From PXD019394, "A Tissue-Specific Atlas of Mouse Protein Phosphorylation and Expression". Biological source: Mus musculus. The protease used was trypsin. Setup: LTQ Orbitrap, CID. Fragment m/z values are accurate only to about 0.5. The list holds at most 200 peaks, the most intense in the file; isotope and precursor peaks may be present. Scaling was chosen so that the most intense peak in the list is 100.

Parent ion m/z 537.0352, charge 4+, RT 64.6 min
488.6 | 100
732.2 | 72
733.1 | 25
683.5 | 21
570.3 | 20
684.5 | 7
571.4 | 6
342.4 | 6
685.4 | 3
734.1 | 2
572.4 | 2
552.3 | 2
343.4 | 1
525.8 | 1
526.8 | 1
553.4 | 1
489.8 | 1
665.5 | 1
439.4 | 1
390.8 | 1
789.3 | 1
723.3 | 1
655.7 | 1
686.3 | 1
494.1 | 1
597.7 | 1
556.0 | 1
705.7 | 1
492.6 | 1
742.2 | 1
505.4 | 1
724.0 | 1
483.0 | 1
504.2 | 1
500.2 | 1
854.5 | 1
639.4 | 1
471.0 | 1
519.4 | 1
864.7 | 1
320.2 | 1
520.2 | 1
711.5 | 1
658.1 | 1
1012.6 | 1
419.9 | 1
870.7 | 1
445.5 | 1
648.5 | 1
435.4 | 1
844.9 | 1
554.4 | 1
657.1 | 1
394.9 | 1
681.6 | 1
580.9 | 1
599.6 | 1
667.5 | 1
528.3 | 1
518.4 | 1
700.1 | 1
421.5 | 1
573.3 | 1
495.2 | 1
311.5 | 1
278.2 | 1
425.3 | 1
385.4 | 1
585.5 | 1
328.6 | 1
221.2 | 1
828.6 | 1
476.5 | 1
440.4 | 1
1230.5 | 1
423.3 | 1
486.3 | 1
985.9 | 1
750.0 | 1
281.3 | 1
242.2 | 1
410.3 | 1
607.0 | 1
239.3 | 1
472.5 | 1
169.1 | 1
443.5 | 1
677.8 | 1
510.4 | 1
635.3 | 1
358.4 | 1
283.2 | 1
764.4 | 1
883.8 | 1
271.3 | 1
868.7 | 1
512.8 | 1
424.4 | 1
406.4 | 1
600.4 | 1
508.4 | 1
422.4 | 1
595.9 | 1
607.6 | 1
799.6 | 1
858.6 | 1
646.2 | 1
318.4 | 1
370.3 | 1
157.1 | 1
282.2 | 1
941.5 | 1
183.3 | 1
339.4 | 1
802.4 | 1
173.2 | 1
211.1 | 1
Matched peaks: no assignments
Top candidate: no confident match
Observed mass: 2144.112 Da